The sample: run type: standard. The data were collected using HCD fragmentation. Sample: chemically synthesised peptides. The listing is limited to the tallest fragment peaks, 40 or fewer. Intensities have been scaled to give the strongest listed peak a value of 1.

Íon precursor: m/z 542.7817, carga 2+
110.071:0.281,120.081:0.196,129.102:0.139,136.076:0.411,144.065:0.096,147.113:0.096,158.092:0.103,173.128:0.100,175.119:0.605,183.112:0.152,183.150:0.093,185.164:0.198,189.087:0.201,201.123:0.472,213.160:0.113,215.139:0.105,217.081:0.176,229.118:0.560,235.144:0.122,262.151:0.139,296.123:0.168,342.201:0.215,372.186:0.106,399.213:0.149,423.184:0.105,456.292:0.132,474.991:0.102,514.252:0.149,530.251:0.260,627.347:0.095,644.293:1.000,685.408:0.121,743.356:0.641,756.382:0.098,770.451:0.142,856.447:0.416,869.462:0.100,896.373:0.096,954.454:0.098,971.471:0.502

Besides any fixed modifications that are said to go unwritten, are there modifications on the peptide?
No, none to report.

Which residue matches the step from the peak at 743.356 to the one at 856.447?
Gap: 113.091 | Match: leucine or isoleucine (L/I) | Residue mass: 113.084

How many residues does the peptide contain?
9 residues long.

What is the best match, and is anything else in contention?
IDLVNMHSR [99%]

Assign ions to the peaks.
mz,ion
110.07,imm H
158.09,y1-NH3
175.12,y1
185.16,internal-LV-CO
201.12,a2
213.16,internal-LV
229.12,b2
262.15,y2
342.20,b3
372.19,y6^2
399.21,y3
530.25,y4
644.29,y5
743.36,y6
856.45,y7
954.45,y8-NH3
971.47,y8